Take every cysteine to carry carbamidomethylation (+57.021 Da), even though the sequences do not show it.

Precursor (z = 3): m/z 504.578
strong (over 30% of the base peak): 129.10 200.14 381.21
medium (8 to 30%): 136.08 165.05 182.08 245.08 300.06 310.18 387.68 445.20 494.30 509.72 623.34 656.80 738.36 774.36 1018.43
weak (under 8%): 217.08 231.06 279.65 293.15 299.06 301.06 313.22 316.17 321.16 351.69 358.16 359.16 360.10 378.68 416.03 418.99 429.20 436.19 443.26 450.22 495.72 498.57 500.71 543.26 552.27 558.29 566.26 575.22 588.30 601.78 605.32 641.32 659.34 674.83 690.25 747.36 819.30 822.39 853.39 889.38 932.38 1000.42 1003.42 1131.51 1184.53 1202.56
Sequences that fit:
* AKKDDTDDEIAKY (confidence 98%)
Modifications: none | Calculated monoisotopic mass: 1510.7151 Da | Backbone bonds with an ion: 10 of 12 | Taxon: Homo sapiens | Precursor neutral mass: 1510.712 Da | Order not shown by the fragments: A1-K2, K3-D4
Peak annotations: 200.14: b2 | 381.21: y3 | 310.18: y2 | 182.08: y1 | 494.30: y4 | 136.08: imm Y | 1018.43: b9 | 387.68: b7^2 | 445.20: b8^2 | 738.36: y6 | 509.72: b9^2 | 623.34: y5 | 656.80: y11^2 | 774.36: b7 | 245.08: internal-DE | 1131.51: b10 | 889.38: b8 | 217.08: internal-DT | 498.57: prec-H2O^3 | 558.29: b5 | 436.19: b8-H2O^2 | 358.16: internal-DEI | 605.32: y5-H2O | 1000.42: b9-H2O | 279.65: b5^2 | 659.34: b6 | 566.26: b10^2 | 853.39: y7 | 500.71: b9-H2O^2 | 378.68: b7-H2O^2 | 360.10: internal-DDE | 641.32: b6-H2O | 1184.53: b11-H2O | 293.15: y2-NH3 | 321.16: b6-H2O^2 | 443.26: b4 | 313.22: internal-IAK | 231.06: internal-DD | 429.20: internal-DEIA | 359.16: internal-KDD | 601.78: b11^2

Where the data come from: The analysed material came from Homo sapiens. Precursors were fragmented using HCD.